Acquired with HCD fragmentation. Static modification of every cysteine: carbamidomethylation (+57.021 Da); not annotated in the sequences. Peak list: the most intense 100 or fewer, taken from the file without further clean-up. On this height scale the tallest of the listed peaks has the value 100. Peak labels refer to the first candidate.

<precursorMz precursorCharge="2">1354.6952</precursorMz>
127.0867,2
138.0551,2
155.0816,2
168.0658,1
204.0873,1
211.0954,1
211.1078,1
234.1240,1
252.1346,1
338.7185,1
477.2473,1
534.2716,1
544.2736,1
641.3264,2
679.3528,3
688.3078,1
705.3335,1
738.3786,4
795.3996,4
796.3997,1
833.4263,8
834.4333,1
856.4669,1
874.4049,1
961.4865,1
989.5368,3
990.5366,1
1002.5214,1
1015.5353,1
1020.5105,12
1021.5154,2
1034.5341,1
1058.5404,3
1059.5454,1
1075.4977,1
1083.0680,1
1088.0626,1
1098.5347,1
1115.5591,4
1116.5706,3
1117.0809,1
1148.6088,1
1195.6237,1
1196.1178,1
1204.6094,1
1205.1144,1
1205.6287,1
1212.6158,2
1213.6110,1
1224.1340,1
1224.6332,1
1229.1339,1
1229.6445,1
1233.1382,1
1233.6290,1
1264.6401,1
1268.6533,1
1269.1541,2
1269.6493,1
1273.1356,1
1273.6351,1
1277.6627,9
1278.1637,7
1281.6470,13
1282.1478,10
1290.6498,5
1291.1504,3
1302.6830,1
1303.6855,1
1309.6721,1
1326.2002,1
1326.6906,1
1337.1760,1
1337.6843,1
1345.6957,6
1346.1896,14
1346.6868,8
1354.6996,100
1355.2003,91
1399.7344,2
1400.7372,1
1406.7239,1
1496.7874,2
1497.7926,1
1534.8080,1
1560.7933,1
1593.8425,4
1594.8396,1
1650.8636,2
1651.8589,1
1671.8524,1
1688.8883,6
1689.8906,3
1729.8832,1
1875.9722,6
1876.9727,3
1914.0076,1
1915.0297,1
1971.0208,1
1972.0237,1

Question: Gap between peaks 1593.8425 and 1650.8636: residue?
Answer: The distance between the peaks is 57.0211, which fits the residue mass of glycine (G), 57.0215.

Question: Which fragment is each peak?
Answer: y5 at 544.2736; y6 +P at 641.3264; y7 +P at 738.3786; y8 +G at 795.3996; y10 +PQ at 1020.5105; y11 +K at 1148.6088; y13 +PG at 1302.6830; y14 +P at 1399.7344; y15 +P at 1496.7874; y16 +P at 1593.8425; y17 +G at 1650.8636; y19 +PQ at 1875.9722; y22²⁺ +GNK at 1088.0626; y25²⁺ +PQG at 1229.1339; y26²⁺ +P at 1277.6627; y27²⁺ +P at 1326.2002; b2 +GP at 155.0816; b3 +P at 252.1346; b5 +PQ at 477.2473; b6 +G at 534.2716; b8 +GN at 705.3335; b9 +K at 833.4263; b11 +PQ at 1058.5404; b12 +G at 1115.5591; b13 +P at 1212.6158; b14 +P at 1309.6721; b15 +P at 1406.7239; b17 +PG at 1560.7933; b18 +K at 1688.8883; b20 +PQ at 1914.0076; b21 +G at 1971.0208; b22²⁺ +P at 1034.5341; b23²⁺ +P at 1083.0680; b25²⁺ +PQ at 1195.6237; b26²⁺ +G at 1224.1340; b27²⁺ +D at 1281.6470; y26-H2O²⁺ at 1268.6533; b3-H2O at 234.1240; b8-NH3 at 688.3078; b12-NH3 at 1098.5347; b18-NH3 at 1671.8524; b27-NH3²⁺ at 1273.1356; a2 at 127.0867; p-H2O²⁺ at 1345.6957; p-NH3²⁺ at 1346.1896; p²⁺ at 1354.6996; y8 13C at 796.3997; b9 13C at 834.4333; y10 13C at 1021.5154; b11 13C at 1059.5454; b12 13C at 1116.5706; b25²⁺ 13C at 1196.1178; b13 13C at 1213.6110; b26²⁺ 13C at 1224.6332; y25²⁺ 13C at 1229.6445; y26-H2O²⁺ 13C at 1269.1541; y26-H2O²⁺ 13C2 at 1269.6493; b27-NH3²⁺ 13C at 1273.6351; y26²⁺ 13C at 1278.1637; b27²⁺ 13C at 1282.1478; y13 13C at 1303.6855; y27²⁺ 13C at 1326.6906; p-NH3²⁺ 13C at 1346.6868; p²⁺ 13C at 1355.2003; y14 13C at 1400.7372; y15 13C at 1497.7926; y16 13C at 1594.8396; y17 13C at 1651.8589; b18 13C at 1689.8906; y19 13C at 1876.9727; b21 13C at 1972.0237

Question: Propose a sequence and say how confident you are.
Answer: GPPPQGGNKPQGPPPPGKPQGPPPQGDK [probable]

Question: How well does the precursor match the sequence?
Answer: Since the calculated m/z is 1354.6988, the error works out to -2.7 ppm.

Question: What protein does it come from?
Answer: Basic salivary proline-rich protein 2 (PRB2, P02812), residues 80 to 107 (not unique: other genes encoding it, 1).

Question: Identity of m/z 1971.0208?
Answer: Peak at m/z 1971.0208, assigned b21: the first 21 residues (GPPPQGGNKPQGPPPPGKPQG), charge 1+.